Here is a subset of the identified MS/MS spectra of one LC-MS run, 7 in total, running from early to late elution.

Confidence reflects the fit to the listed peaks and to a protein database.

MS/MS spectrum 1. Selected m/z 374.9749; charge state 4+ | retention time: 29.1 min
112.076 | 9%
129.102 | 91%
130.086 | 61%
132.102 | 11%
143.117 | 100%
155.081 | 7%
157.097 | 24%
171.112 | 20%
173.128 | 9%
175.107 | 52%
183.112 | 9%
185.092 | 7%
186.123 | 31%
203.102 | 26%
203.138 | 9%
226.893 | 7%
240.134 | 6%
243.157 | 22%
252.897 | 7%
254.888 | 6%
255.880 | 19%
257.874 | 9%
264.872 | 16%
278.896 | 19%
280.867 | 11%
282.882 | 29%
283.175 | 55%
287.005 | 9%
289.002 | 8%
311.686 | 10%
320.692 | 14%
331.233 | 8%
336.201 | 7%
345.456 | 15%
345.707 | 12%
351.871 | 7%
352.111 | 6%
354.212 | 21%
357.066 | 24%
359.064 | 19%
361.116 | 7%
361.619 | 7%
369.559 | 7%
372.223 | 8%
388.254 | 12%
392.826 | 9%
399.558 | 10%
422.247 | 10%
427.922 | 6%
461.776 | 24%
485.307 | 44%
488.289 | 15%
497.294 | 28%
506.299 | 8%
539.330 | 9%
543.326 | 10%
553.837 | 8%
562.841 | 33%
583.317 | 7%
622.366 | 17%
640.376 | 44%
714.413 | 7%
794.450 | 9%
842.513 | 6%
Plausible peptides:
1. AVTTPGKKGATPGKAL (firm)
Formula: C66H117N19O20
Calculated monoisotopic mass: 1495.8722 Da
Cleavages seen: 9 of 15
Neutral mass: 1495.870 Da
Order taken from the database: A1-V2, P5-K7, G9-T11
Matched peaks:
112.076 | 9% n/a
129.102 | 91% n/a
130.086 | 61% n/a
132.102 | 11% y1
143.117 | 100% a2
155.081 | 7% n/a
157.097 | 24% n/a
171.112 | 20% b2
173.128 | 9% n/a
175.107 | 52% n/a
183.112 | 9% n/a
185.092 | 7% n/a
186.123 | 31% n/a
203.102 | 26% n/a
203.138 | 9% y2
226.893 | 7% n/a
240.134 | 6% n/a
243.157 | 22% y5(2+)
252.897 | 7% n/a
254.888 | 6% n/a
255.880 | 19% n/a
257.874 | 9% n/a
264.872 | 16% n/a
278.896 | 19% n/a
280.867 | 11% n/a
282.882 | 29% n/a
283.175 | 55% int(PGK)
287.005 | 9% n/a
289.002 | 8% n/a
311.686 | 10% n/a
320.692 | 14% n/a
331.233 | 8% y3
336.201 | 7% n/a
345.456 | 15% n/a
345.707 | 12% n/a
351.871 | 7% n/a
352.111 | 6% n/a
354.212 | 21% int(PGKA)
357.066 | 24% n/a
359.064 | 19% n/a
361.116 | 7% n/a
361.619 | 7% n/a
369.559 | 7% n/a
372.223 | 8% n/a
388.254 | 12% y4
392.826 | 9% n/a
399.558 | 10% n/a
422.247 | 10% n/a
427.922 | 6% n/a
461.776 | 24% n/a
485.307 | 44% y5
488.289 | 15% n/a
497.294 | 28% n/a
506.299 | 8% n/a
539.330 | 9% int(PGKKGA)
543.326 | 10% n/a
553.837 | 8% y12-H2O(2+)
562.841 | 33% y12(2+)
583.317 | 7% n/a
622.366 | 17% n/a
640.376 | 44% n/a
714.413 | 7% y8
794.450 | 9% n/a
842.513 | 6% y9

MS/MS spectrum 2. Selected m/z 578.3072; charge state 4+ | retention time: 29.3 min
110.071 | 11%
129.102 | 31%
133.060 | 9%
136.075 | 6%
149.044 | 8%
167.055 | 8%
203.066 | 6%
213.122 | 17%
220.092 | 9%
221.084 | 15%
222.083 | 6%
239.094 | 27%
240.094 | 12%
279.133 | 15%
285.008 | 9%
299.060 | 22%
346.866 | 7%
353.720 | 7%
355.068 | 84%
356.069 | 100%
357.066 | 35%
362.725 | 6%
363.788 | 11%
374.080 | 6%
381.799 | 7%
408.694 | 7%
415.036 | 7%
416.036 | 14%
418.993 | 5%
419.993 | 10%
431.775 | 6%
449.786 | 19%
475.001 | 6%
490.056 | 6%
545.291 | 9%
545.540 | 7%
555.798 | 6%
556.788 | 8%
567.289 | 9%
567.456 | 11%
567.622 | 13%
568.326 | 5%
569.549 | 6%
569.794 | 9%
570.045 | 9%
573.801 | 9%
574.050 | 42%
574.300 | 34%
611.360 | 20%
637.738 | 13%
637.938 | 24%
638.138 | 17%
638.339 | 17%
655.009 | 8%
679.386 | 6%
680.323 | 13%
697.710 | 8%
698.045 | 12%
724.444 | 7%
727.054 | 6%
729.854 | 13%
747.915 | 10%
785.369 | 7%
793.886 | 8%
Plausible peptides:
1. QRTPKIQVYSRHPAENGKSN (good)
Formula: C98H160N34O31
Calculated monoisotopic mass: 2309.1989 Da
Cleavages seen: 9 of 19
Neutral mass: 2309.200 Da
Order taken from the database: Q1-K5, Y9-R11, P13-G17
Matched peaks:
110.071 | 11% immonium H
129.102 | 31% n/a
133.060 | 9% y1
136.075 | 6% immonium Y
149.044 | 8% n/a
167.055 | 8% n/a
203.066 | 6% y2-NH3
213.122 | 17% n/a
220.092 | 9% y2
221.084 | 15% n/a
222.083 | 6% n/a
239.094 | 27% n/a
240.094 | 12% n/a
279.133 | 15% n/a
285.008 | 9% n/a
299.060 | 22% n/a
346.866 | 7% n/a
353.720 | 7% b6-H2O(2+)
355.068 | 84% n/a
356.069 | 100% n/a
357.066 | 35% n/a
362.725 | 6% b6(2+)
363.788 | 11% n/a
374.080 | 6% n/a
381.799 | 7% n/a
408.694 | 7% y8(2+)
415.036 | 7% n/a
416.036 | 14% n/a
418.993 | 5% n/a
419.993 | 10% n/a
431.775 | 6% n/a
449.786 | 19% n/a
475.001 | 6% n/a
490.056 | 6% n/a
545.291 | 9% n/a
545.540 | 7% n/a
555.798 | 6% n/a
556.788 | 8% n/a
567.289 | 9% y15(3+)
567.456 | 11% n/a
567.622 | 13% y15(3+) iso1
568.326 | 5% n/a
569.549 | 6% n/a
569.794 | 9% n/a
570.045 | 9% n/a
573.801 | 9% parent-H2O(4+)
574.050 | 42% parent-NH3(4+)
574.300 | 34% parent-NH3(4+) iso1
611.360 | 20% b5
637.738 | 13% n/a
637.938 | 24% n/a
638.138 | 17% n/a
638.339 | 17% n/a
655.009 | 8% b17(3+)
679.386 | 6% b11(2+)
680.323 | 13% y12(2+)
697.710 | 8% b18(3+)
698.045 | 12% b18(3+) iso1
724.444 | 7% b6
727.054 | 6% n/a
729.854 | 13% y13(2+)
747.915 | 10% b12(2+)
785.369 | 7% y14-NH3(2+)
793.886 | 8% y14(2+)

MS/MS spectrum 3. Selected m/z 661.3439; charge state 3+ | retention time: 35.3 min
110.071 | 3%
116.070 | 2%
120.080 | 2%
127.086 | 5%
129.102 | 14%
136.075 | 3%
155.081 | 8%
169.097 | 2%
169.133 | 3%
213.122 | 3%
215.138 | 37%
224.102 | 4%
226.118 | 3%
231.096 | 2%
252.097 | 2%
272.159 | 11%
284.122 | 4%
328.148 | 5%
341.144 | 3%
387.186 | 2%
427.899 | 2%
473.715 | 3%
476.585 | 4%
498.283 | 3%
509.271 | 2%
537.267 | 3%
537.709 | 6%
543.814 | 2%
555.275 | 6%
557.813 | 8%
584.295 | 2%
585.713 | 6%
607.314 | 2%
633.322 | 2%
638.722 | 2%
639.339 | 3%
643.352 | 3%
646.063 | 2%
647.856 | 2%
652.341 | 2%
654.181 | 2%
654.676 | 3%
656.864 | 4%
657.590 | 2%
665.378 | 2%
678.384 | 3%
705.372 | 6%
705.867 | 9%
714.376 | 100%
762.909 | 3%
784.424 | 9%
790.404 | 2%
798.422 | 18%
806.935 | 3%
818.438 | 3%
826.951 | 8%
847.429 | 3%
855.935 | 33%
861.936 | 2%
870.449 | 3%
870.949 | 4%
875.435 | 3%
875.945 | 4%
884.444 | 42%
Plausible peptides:
1. PVRQPRHTAAPTDPADGPV (good)
Formula: C85H136N28O27
Calculated monoisotopic mass: 1981.0130 Da
Cleavages seen: 7 of 18
Neutral mass: 1981.010 Da
Order taken from the database: P1-A10, P11-T12, P18-V19
Matched peaks:
110.071 | 3% immonium H
116.070 | 2% n/a
120.080 | 2% n/a
127.086 | 5% int(GP-CO)
129.102 | 14% n/a
136.075 | 3% n/a
155.081 | 8% int(GP)
169.097 | 2% int(AP)
169.133 | 3% a2
213.122 | 3% n/a
215.138 | 37% y2
224.102 | 4% n/a
226.118 | 3% int(QP)
231.096 | 2% n/a
252.097 | 2% n/a
272.159 | 11% y3
284.122 | 4% int(DPA)
328.148 | 5% n/a
341.144 | 3% int(PADG)
387.186 | 2% y4
427.899 | 2% n/a
473.715 | 3% n/a
476.585 | 4% n/a
498.283 | 3% n/a
509.271 | 2% n/a
537.267 | 3% y6-H2O
537.709 | 6% n/a
543.814 | 2% n/a
555.275 | 6% y6
557.813 | 8% b10(2+)
584.295 | 2% n/a
585.713 | 6% n/a
607.314 | 2% n/a
633.322 | 2% n/a
638.722 | 2% n/a
639.339 | 3% n/a
643.352 | 3% n/a
646.063 | 2% n/a
647.856 | 2% b12-H2O(2+)
652.341 | 2% n/a
654.181 | 2% n/a
654.676 | 3% n/a
656.864 | 4% b12(2+)
657.590 | 2% n/a
665.378 | 2% n/a
678.384 | 3% n/a
705.372 | 6% b13-H2O(2+)
705.867 | 9% b13-NH3(2+)
714.376 | 100% b13(2+)
762.909 | 3% b14(2+)
784.424 | 9% n/a
790.404 | 2% n/a
798.422 | 18% b15(2+)
806.935 | 3% n/a
818.438 | 3% n/a
826.951 | 8% n/a
847.429 | 3% b16-NH3(2+)
855.935 | 33% b16(2+)
861.936 | 2% n/a
870.449 | 3% n/a
870.949 | 4% n/a
875.435 | 3% b17-H2O(2+)
875.945 | 4% n/a
884.444 | 42% b17(2+)

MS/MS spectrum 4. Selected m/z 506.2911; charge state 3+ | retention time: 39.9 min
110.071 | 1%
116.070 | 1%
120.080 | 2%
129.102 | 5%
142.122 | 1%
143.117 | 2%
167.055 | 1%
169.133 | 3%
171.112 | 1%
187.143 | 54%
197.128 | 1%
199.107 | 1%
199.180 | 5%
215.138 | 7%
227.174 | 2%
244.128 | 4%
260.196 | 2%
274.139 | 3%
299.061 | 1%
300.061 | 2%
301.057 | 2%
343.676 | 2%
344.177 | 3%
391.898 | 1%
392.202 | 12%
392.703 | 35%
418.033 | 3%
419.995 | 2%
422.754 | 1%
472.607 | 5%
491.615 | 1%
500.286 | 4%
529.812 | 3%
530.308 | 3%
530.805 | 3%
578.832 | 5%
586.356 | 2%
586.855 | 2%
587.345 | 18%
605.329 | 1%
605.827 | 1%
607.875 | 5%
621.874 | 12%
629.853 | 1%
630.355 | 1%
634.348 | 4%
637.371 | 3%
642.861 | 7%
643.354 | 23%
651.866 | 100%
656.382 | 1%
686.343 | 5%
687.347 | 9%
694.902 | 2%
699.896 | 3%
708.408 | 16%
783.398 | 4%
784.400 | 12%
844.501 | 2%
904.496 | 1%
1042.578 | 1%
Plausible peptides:
1. TIELRTFQRKPQ (firm)
Formula: C67H113N21O19
Calculated monoisotopic mass: 1515.8522 Da
Cleavages seen: 7 of 11
Neutral mass: 1515.851 Da
Order taken from the database: T6-F7, Q8-K10, P11-Q12
Matched peaks:
110.071 | 1% n/a
116.070 | 1% n/a
120.080 | 2% immonium F
129.102 | 5% n/a
142.122 | 1% n/a
143.117 | 2% n/a
167.055 | 1% n/a
169.133 | 3% n/a
171.112 | 1% n/a
187.143 | 54% a2
197.128 | 1% b2-H2O
199.107 | 1% n/a
199.180 | 5% n/a
215.138 | 7% b2
227.174 | 2% n/a
244.128 | 4% y2
260.196 | 2% n/a
274.139 | 3% n/a
299.061 | 1% n/a
300.061 | 2% n/a
301.057 | 2% n/a
343.676 | 2% n/a
344.177 | 3% b3
391.898 | 1% y9(3+)
392.202 | 12% n/a
392.703 | 35% n/a
418.033 | 3% n/a
419.995 | 2% n/a
422.754 | 1% n/a
472.607 | 5% y11(3+)
491.615 | 1% n/a
500.286 | 4% parent-H2O(3+)
529.812 | 3% n/a
530.308 | 3% n/a
530.805 | 3% y8(2+)
578.832 | 5% y9-NH3(2+)
586.356 | 2% n/a
586.855 | 2% n/a
587.345 | 18% y9(2+)
605.329 | 1% n/a
605.827 | 1% n/a
607.875 | 5% n/a
621.874 | 12% n/a
629.853 | 1% n/a
630.355 | 1% n/a
634.348 | 4% n/a
637.371 | 3% b10(2+)
642.861 | 7% y10-H2O(2+)
643.354 | 23% y10-NH3(2+)
651.866 | 100% y10(2+)
656.382 | 1% y5
686.343 | 5% n/a
687.347 | 9% n/a
694.902 | 2% n/a
699.896 | 3% y11-NH3(2+)
708.408 | 16% y11(2+)
783.398 | 4% n/a
784.400 | 12% n/a
844.501 | 2% n/a
904.496 | 1% y7
1042.578 | 1% y8-H2O

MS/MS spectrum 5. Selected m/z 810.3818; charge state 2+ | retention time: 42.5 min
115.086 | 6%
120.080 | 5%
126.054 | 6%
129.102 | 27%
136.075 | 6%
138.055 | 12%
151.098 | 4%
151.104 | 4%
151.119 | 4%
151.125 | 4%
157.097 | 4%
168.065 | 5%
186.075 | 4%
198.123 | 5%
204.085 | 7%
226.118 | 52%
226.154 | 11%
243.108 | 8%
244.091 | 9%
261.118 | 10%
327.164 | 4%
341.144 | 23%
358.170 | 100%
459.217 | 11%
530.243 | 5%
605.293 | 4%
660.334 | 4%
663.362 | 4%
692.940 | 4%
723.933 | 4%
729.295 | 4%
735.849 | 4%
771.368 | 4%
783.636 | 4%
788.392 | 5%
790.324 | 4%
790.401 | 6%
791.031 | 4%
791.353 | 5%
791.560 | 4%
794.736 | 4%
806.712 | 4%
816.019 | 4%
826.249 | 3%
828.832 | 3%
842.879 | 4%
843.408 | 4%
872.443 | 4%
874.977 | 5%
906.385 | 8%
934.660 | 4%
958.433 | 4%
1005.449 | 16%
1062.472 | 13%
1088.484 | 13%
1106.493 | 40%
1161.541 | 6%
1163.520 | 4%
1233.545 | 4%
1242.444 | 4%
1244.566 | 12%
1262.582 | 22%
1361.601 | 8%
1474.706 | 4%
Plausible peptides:
1. GVPKDYTGEDVTPQN (good)
Formula: C69H106N18O27
Calculated monoisotopic mass: 1618.7475 Da
Cleavages seen: 6 of 14
Neutral mass: 1618.749 Da
Order taken from the database: G1-V2, P3-Y6, T7-D10, Q14-N15
Matched peaks:
115.086 | 6% n/a
120.080 | 5% n/a
126.054 | 6% n/a
129.102 | 27% a2
136.075 | 6% immonium Y
138.055 | 12% n/a
151.098 | 4% n/a
151.104 | 4% n/a
151.119 | 4% n/a
151.125 | 4% n/a
157.097 | 4% b2
168.065 | 5% n/a
186.075 | 4% n/a
198.123 | 5% int(PQ-CO)
204.085 | 7% n/a
226.118 | 52% int(PQ)
226.154 | 11% a3
243.108 | 8% y2-H2O
244.091 | 9% y2-NH3
261.118 | 10% y2
327.164 | 4% int(TPQ)
341.144 | 23% y3-NH3
358.170 | 100% y3
459.217 | 11% y4
530.243 | 5% n/a
605.293 | 4% int(PKDYT)
660.334 | 4% b6
663.362 | 4% n/a
692.940 | 4% n/a
723.933 | 4% n/a
729.295 | 4% n/a
735.849 | 4% n/a
771.368 | 4% n/a
783.636 | 4% n/a
788.392 | 5% n/a
790.324 | 4% n/a
790.401 | 6% n/a
791.031 | 4% n/a
791.353 | 5% n/a
791.560 | 4% n/a
794.736 | 4% n/a
806.712 | 4% n/a
816.019 | 4% n/a
826.249 | 3% n/a
828.832 | 3% n/a
842.879 | 4% n/a
843.408 | 4% n/a
872.443 | 4% n/a
874.977 | 5% n/a
906.385 | 8% n/a
934.660 | 4% n/a
958.433 | 4% n/a
1005.449 | 16% n/a
1062.472 | 13% b10
1088.484 | 13% n/a
1106.493 | 40% n/a
1161.541 | 6% b11
1163.520 | 4% n/a
1233.545 | 4% n/a
1242.444 | 4% n/a
1244.566 | 12% b12-H2O
1262.582 | 22% b12
1361.601 | 8% n/a
1474.706 | 4% n/a

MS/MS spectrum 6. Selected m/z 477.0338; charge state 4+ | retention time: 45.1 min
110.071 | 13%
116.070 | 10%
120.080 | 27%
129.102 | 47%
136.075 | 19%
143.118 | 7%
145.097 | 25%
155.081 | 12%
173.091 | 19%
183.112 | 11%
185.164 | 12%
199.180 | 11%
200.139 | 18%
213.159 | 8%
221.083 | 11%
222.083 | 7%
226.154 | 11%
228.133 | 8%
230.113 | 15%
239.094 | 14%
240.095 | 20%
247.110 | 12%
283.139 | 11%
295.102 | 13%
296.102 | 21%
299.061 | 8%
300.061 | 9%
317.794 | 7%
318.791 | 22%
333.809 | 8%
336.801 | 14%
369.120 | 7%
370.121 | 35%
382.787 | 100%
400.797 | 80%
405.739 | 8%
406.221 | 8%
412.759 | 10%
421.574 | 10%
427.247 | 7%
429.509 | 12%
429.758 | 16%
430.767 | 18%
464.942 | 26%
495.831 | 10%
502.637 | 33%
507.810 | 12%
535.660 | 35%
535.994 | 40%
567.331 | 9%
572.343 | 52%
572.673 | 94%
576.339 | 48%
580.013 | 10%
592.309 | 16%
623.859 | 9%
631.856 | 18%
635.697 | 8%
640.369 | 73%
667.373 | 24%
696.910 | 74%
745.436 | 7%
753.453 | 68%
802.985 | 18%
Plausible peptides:
1. ATQVLIQHLRGLQKGRS (firm)
Formula: C82H145N29O23
Calculated monoisotopic mass: 1904.1068 Da
Cleavages seen: 7 of 16
Neutral mass: 1904.106 Da
Order taken from the database: A1-T2, L9-S17
Matched peaks:
110.071 | 13% immonium H
116.070 | 10% n/a
120.080 | 27% n/a
129.102 | 47% n/a
136.075 | 19% n/a
143.118 | 7% n/a
145.097 | 25% a2
155.081 | 12% b2-H2O
173.091 | 19% b2
183.112 | 11% n/a
185.164 | 12% n/a
199.180 | 11% n/a
200.139 | 18% n/a
213.159 | 8% n/a
221.083 | 11% n/a
222.083 | 7% n/a
226.154 | 11% n/a
228.133 | 8% n/a
230.113 | 15% n/a
239.094 | 14% n/a
240.095 | 20% n/a
247.110 | 12% n/a
283.139 | 11% b3-H2O
295.102 | 13% n/a
296.102 | 21% n/a
299.061 | 8% n/a
300.061 | 9% n/a
317.794 | 7% n/a
318.791 | 22% n/a
333.809 | 8% n/a
336.801 | 14% n/a
369.120 | 7% n/a
370.121 | 35% n/a
382.787 | 100% n/a
400.797 | 80% n/a
405.739 | 8% n/a
406.221 | 8% n/a
412.759 | 10% n/a
421.574 | 10% n/a
427.247 | 7% y11(3+)
429.509 | 12% n/a
429.758 | 16% n/a
430.767 | 18% n/a
464.942 | 26% y12(3+)
495.831 | 10% n/a
502.637 | 33% y13(3+)
507.810 | 12% y9(2+)
535.660 | 35% y14(3+)
535.994 | 40% y14(3+) iso1
567.331 | 9% y10-H2O(2+)
572.343 | 52% n/a
572.673 | 94% n/a
576.339 | 48% y10(2+)
580.013 | 10% n/a
592.309 | 16% n/a
623.859 | 9% n/a
631.856 | 18% y11-NH3(2+)
635.697 | 8% n/a
640.369 | 73% y11(2+)
667.373 | 24% n/a
696.910 | 74% y12(2+)
745.436 | 7% n/a
753.453 | 68% y13(2+)
802.985 | 18% y14(2+)

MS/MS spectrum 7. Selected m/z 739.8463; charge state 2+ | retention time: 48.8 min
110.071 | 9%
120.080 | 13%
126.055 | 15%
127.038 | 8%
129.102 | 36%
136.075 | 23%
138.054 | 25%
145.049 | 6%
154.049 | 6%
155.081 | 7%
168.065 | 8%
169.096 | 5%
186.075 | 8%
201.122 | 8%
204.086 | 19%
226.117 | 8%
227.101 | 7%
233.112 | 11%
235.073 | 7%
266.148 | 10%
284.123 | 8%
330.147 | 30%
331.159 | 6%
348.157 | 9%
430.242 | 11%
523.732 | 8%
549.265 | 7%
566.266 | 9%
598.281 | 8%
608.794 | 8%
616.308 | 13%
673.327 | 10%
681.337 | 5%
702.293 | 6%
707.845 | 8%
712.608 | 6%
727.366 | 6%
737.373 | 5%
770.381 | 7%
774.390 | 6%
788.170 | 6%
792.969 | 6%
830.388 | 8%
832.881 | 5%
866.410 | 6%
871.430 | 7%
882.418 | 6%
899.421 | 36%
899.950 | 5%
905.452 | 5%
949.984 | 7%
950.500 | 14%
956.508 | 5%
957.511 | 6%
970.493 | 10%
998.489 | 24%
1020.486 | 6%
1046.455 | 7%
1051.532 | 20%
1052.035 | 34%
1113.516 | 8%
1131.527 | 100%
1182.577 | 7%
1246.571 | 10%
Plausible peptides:
1. ISM[Oxidation]PGFKGEGPEVD (firm)
Formula: C64H99N15O23S
Calculated monoisotopic mass: 1477.6759 Da
Cleavages seen: 7 of 13
Neutral mass: 1477.678 Da
Order taken from the database: I1-S2, P4-F6, G8-G10, P11-E12
Matched peaks:
110.071 | 9% n/a
120.080 | 13% immonium F
126.055 | 15% n/a
127.038 | 8% n/a
129.102 | 36% n/a
136.075 | 23% n/a
138.054 | 25% n/a
145.049 | 6% n/a
154.049 | 6% n/a
155.081 | 7% n/a
168.065 | 8% n/a
169.096 | 5% n/a
186.075 | 8% n/a
201.122 | 8% b2
204.086 | 19% n/a
226.117 | 8% n/a
227.101 | 7% n/a
233.112 | 11% y2
235.073 | 7% n/a
266.148 | 10% n/a
284.123 | 8% int(EGP)
330.147 | 30% b3-H2O
331.159 | 6% n/a
348.157 | 9% b3
430.242 | 11% int(PGFK)
523.732 | 8% n/a
549.265 | 7% n/a
566.266 | 9% y11(2+)
598.281 | 8% n/a
608.794 | 8% n/a
616.308 | 13% int(PGFKGE)
673.327 | 10% b13(2+)
681.337 | 5% n/a
702.293 | 6% y7
707.845 | 8% parent-CH4SO(2+)
712.608 | 6% n/a
727.366 | 6% n/a
737.373 | 5% n/a
770.381 | 7% n/a
774.390 | 6% n/a
788.170 | 6% n/a
792.969 | 6% n/a
830.388 | 8% y8
832.881 | 5% n/a
866.410 | 6% n/a
871.430 | 7% n/a
882.418 | 6% n/a
899.421 | 36% n/a
899.950 | 5% n/a
905.452 | 5% n/a
949.984 | 7% n/a
950.500 | 14% n/a
956.508 | 5% n/a
957.511 | 6% n/a
970.493 | 10% n/a
998.489 | 24% n/a
1020.486 | 6% b10
1046.455 | 7% n/a
1051.532 | 20% n/a
1052.035 | 34% n/a
1113.516 | 8% y11-H2O
1131.527 | 100% y11
1182.577 | 7% b12-CH4SO
1246.571 | 10% b12

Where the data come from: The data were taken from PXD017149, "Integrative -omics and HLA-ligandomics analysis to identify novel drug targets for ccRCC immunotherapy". The origin of the sample is Homo sapiens. HLA ligandomics of clear cell renal cell carcinoma tumors, paired non-tumor kidney tissue and benign tissues was used to find tumor-exclusive HLA-presented peptides. These were intersected with ccRCC-enriched pathway genes from transcriptomics to propose immunotherapy targets. HLA class I (W6/32) and class II (Tü39, L243) peptide complexes immunoaffinity purified from tissue; peptides analysed by reversed-phase nanoLC-MS/MS on LTQ Orbitrap, five technical replicates per sample; Proteome Discoverer search, unspecific cleavage, 5% FDR. Conditions of this sample: material: tumor tissue; clinical group: clear cell renal cell carcinoma; extract: HLA class II peptides (Tü39 and L243 immunoprecipitation). Peptides analyzed as is, no protease digest. Instrument: LTQ Orbitrap (fragmentation by HCD).